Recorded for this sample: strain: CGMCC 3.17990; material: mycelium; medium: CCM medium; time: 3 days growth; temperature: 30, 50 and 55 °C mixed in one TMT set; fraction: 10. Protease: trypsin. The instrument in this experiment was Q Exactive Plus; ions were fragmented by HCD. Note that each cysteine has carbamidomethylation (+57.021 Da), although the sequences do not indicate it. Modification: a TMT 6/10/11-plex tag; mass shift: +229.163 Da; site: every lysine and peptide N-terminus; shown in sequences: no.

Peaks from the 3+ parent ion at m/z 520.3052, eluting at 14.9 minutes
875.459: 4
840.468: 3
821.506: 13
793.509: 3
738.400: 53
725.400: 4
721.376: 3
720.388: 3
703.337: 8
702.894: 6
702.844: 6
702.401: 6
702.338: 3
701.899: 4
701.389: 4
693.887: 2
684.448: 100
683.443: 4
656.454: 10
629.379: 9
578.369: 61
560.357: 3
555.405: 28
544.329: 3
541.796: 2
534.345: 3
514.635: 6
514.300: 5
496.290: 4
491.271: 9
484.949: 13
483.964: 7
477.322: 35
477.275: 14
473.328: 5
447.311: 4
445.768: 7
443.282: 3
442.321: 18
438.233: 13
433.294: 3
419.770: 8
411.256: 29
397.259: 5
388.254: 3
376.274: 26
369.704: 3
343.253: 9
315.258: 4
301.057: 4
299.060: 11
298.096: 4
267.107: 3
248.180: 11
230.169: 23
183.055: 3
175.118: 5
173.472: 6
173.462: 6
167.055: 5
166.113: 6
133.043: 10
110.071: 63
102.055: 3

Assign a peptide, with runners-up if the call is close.
IVLEHCTTK
Estimated probability: 99%

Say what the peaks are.
102.055 E immonium; 110.071 H immonium; 133.043 C(cam) immonium; 230.169 tag ion; 267.107 internal EH; 298.096 internal HC; 315.258 a1; 343.253 b1; 369.704 y4(2+); 376.274 y1; 411.256 b5(2+); 438.233 y5(2+); 442.321 b2; 477.322 y2; 491.271 b6(2+); 514.300 prec-H2O(3+); 514.635 prec-H2O(3+) iso1; 541.796 b7(2+); 555.405 b3; 560.357 y3-H2O; 578.369 y3; 656.454 a4; 684.448 b4; 720.388 y4-H2O; 721.376 y4-NH3; 738.400 y4; 793.509 a5; 821.506 b5; 875.459 y5

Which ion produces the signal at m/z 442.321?
Identity of m/z 442.321: b2 - the first 2 residues (IV), charge 1+.

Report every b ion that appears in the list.
b1, b2, b3, b4, b5, b6 and b7.